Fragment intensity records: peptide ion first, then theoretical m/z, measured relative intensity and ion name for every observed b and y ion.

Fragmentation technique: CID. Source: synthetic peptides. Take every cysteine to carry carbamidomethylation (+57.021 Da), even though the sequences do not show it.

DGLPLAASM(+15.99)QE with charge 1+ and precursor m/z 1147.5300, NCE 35
383.193[1] [b4]
423.154[3] [y3]
496.277[1] [b5]
510.186[5] [y4]
567.314[4] [b6]
581.224[10] [y5]
638.351[12] [b7]
652.261[16] [y6]
725.383[5] [b8]
765.345[2] [y7]
862.398[100] [y8]
872.418[13] [b9]
975.482[9] [y9]
1000.477[29] [b10]
1032.503[20] [y10]

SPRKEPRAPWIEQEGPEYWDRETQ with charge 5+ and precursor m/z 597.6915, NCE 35
171.100[1] [b3(2+)]
185.092[1] [b2]
232.466[1] [b6(3+)]
235.148[1] [b4(2+)]
248.124[3] [y2]
299.669[1] [b5(2+)]
308.179[1] [b8(3+)]
324.651[1] [y5(2+)]
341.193[1] [b3]
377.167[1] [y3]
402.556[3] [b10(3+)]
417.691[21] [y6(2+)]
426.246[1] [b7(2+)]
440.251[12] [b11(3+)]
461.764[1] [b8(2+)]
469.288[2] [b4]
483.265[43] [b12(3+)]
499.222[10] [y7(2+)]
510.291[1] [b9(2+)]
525.951[23] [b13(3+)]
533.268[6] [y4]
568.965[41] [b14(3+)]
587.973[26] [b15(3+)]
603.331[7] [b10(2+)]
612.270[4] [y9(2+)]
640.781[10] [y10(2+)]
648.295[33] [y5]
659.873[14] [b11(2+)]
663.338[84] [b17(3+)]
695.383[1] [b6]
705.302[5] [y11(2+)]
717.692[100] [b18(3+)]
724.394[12] [b12(2+)]
769.331[14] [y12(2+)]
779.719[9] [b19(3+)]
788.423[5] [b13(2+)]
818.061[4] [b20(3+)]
833.853[2] [y13(2+)]
834.374[19] [y6]
839.387[1] [y20(3+)]
851.485[1] [b7]
852.944[7] [b14(2+)]
870.095[2] [b21(3+)]
881.455[9] [b15(2+)]
890.395[1] [y14(2+)]
922.522[1] [b8]
929.982[1] [b16(2+)]
934.119[1] [y22(3+)]
946.791[1] [b23(3+)]
966.470[1] [y23(3+)]
994.503[4] [b17(2+)]
997.437[5] [y7]
1019.574[1] [b9]
1067.479[1] [y17(2+)]
1076.035[1] [b18(2+)]
1126.480[1] [y8]
1145.530[1] [y18(2+)]
1205.654[1] [b10]
1223.533[1] [y9]
1280.554[1] [y10]
1409.597[1] [y11]
1419.683[1] [b23(2+)]

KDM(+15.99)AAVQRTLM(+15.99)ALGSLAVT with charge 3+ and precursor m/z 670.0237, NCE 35
196.086[1] [b3(2+)]
219.134[1] [y2]
244.129[1] [b2]
267.123[1] [b5(2+)]
290.171[1] [y3]
391.165[1] [b3]
403.255[1] [y4]
458.737[1] [b8(2+)]
462.202[1] [b4]
490.287[1] [y5]
509.261[1] [b9(2+)]
533.239[1] [b5]
547.309[1] [y6]
565.803[1] [b10(2+)]
624.853[5] [y12(2+)]
632.307[2] [b6]
639.321[4] [b11(2+)]
660.393[2] [y7]
674.839[1] [b12(2+)]
688.882[1] [y13(2+)]
731.381[6] [b13(2+)]
731.430[6] [y8]
738.416[1] [y14(2+)]
759.892[1] [b14(2+)]
760.366[1] [b7]
773.935[1] [y15(2+)]
803.408[5] [b15(2+)]
809.453[1] [y16(2+)]
859.950[15] [b16(2+)]
878.465[1] [y9]
895.469[100] [b17(2+)]
916.467[1] [b8]
940.484[1] [y18(2+)]
945.003[31] [b18(2+)]
991.549[1] [y10]
1017.515[1] [b9]
1092.597[1] [y11]
1130.599[1] [b10]
1348.671[1] [b12]
1475.825[1] [y14]
1546.862[1] [y15]
1617.899[1] [y16]

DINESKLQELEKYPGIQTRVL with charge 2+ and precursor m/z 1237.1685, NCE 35
387.271[1] [y3]
472.204[1] [b4]
488.319[2] [y4]
559.236[2] [b5]
616.378[6] [y5]
650.325[1] [b11(2+)]
652.372[1] [y11(2+)]
687.331[1] [b6]
714.372[1] [b12(2+)]
729.462[1] [y6]
773.435[1] [y13(2+)]
786.483[4] [y7]
800.415[6] [b7]
837.465[1] [y14(2+)]
844.430[1] [b14(2+)]
883.536[100] [y8]
894.007[2] [y15(2+)]
928.473[3] [b8]
929.483[1] [b16(2+)]
958.054[4] [y16(2+)]
993.513[1] [b17(2+)]
1001.570[9] [y17(2+)]
1046.599[52] [y9]
1057.516[7] [b9]
1066.092[2] [y18(2+)]
1122.087[7] [b19(2+)]
1123.113[9] [y19(2+)]
1170.600[10] [b10]
1171.621[13] [b20(2+)]
1174.694[30] [y10]
1179.655[36] [y20(2+)]
1299.643[8] [b11]
1303.737[16] [y11]
1416.821[16] [y12]
1427.738[15] [b12]
1545.864[15] [y13]
1590.801[30] [b13]
1673.922[13] [y14]
1687.854[1] [b14]
1744.875[1] [b15]
1787.006[13] [y15]
1857.959[4] [b16]
1915.101[1] [y16]
1986.018[1] [b17]

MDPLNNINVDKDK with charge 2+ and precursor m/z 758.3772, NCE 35
247.075[1] [b2]
262.140[1] [y2]
344.127[1] [b3]
390.235[3] [y3]
416.232[1] [y7(2+)]
457.212[1] [b4]
473.254[4] [y8(2+)]
505.262[3] [y4]
530.275[2] [y9(2+)]
571.254[2] [b5]
604.330[2] [y5]
635.344[100] [y11(2+)]
685.297[4] [b6]
685.324[4] [b12(2+)]
692.857[5] [y12(2+)]
718.373[6] [y6]
798.381[3] [b7]
831.457[3] [y7]
912.424[1] [b8]
945.500[5] [y8]
1011.493[1] [b9]
1059.543[5] [y9]
1126.520[2] [b10]
1172.627[1] [y10]
1254.615[1] [b11]
1269.680[2] [y11]
1369.642[2] [b12]
1384.707[1] [y12]

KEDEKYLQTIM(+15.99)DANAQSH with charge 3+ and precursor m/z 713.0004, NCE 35
243.109[10] [y2]
258.145[2] [b2]
314.146[1] [y6(2+)]
371.167[5] [y3]
373.172[9] [b3]
397.190[1] [b6(2+)]
442.204[10] [y4]
445.177[10] [y8(2+)]
453.732[3] [b7(2+)]
501.719[15] [y9(2+)]
502.214[15] [b4]
517.761[10] [b8(2+)]
552.243[6] [y10(2+)]
556.247[18] [y5]
568.285[10] [b9(2+)]
616.272[37] [y11(2+)]
624.827[33] [b10(2+)]
627.284[31] [y6]
630.309[12] [b5]
672.814[4] [y12(2+)]
698.345[16] [b11(2+)]
742.311[40] [y7]
754.346[4] [y13(2+)]
755.858[30] [b12(2+)]
791.377[9] [b13(2+)]
793.373[9] [b6]
818.393[9] [y14(2+)]
848.398[13] [b14(2+)]
882.915[22] [y15(2+)]
883.917[15] [b15(2+)]
889.347[100] [y8]
906.457[20] [b7]
940.428[28] [y16(2+)]
947.946[25] [b16(2+)]
991.462[25] [b17(2+)]
1002.431[16] [y9]
1004.949[61] [y17(2+)]
1034.515[15] [b8]
1103.479[20] [y10]
1135.563[6] [b9]
1231.537[4] [y11]
1248.647[6] [b10]
1344.621[1] [y12]
1395.682[1] [b11]
1507.685[1] [y13]
1510.709[1] [b12]
1581.746[1] [b13]
1695.789[1] [b14]
1766.827[1] [b15]

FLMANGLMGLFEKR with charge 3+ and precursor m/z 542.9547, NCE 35
175.119[1] [y1]
261.160[8] [b2]
290.166[1] [y4(2+)]
303.214[1] [y2]
346.708[1] [y5(2+)]
375.219[1] [y6(2+)]
392.200[1] [b3]
432.257[1] [y3]
440.739[1] [y7(2+)]
463.237[1] [b4]
497.281[1] [y8(2+)]
525.792[2] [y9(2+)]
577.280[1] [b5]
579.325[1] [y4]
582.813[3] [y10(2+)]
618.332[14] [y11(2+)]
634.302[1] [b6]
683.852[100] [y12(2+)]
692.409[1] [y5]
740.394[5] [y13(2+)]
747.386[1] [b7]
749.430[1] [y6]
878.426[1] [b8]
880.471[1] [y7]
935.448[1] [b9]
1048.532[1] [b10]
1324.643[1] [b12]

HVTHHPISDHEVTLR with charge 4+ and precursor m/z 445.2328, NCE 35
159.085[1] [b4(3+)]
175.119[8] [y1]
195.129[1] [y3(2+)]
204.772[1] [b5(3+)]
237.122[17] [b6(3+)]
237.135[17] [b2]
238.124[3] [b4(2+)]
252.145[1] [y6(3+)]
288.203[6] [y2]
290.487[1] [y7(3+)]
306.654[34] [b5(2+)]
309.184[2] [y5(2+)]
338.182[3] [b3]
342.170[1] [b9(3+)]
355.180[2] [b6(2+)]
357.193[14] [y9(3+)]
377.714[12] [y6(2+)]
387.856[51] [b10(3+)]
389.544[100] [y10(3+)]
435.227[44] [y7(2+)]
435.230[44] [y11(3+)]
463.893[14] [b12(3+)]
475.241[36] [b4]
478.743[15] [y8(2+)]
480.916[4] [y12(3+)]
488.319[38] [y4]
497.576[2] [b13(3+)]
512.752[17] [b9(2+)]
514.599[9] [y13(3+)]
535.271[29] [b14(3+)]
535.285[29] [y9(2+)]
581.281[13] [b10(2+)]
583.812[80] [y10(2+)]
612.300[21] [b5]
617.362[18] [y5]
645.802[3] [b11(2+)]
652.341[8] [y11(2+)]
695.337[1] [b12(2+)]
709.353[1] [b6]
720.871[1] [y12(2+)]
754.421[3] [y6]
771.395[1] [y13(2+)]
802.402[1] [b14(2+)]
822.437[1] [b7]
869.448[1] [y7]
909.469[1] [b8]
956.480[5] [y8]
1024.496[1] [b9]
1069.564[1] [y9]
1166.616[1] [y10]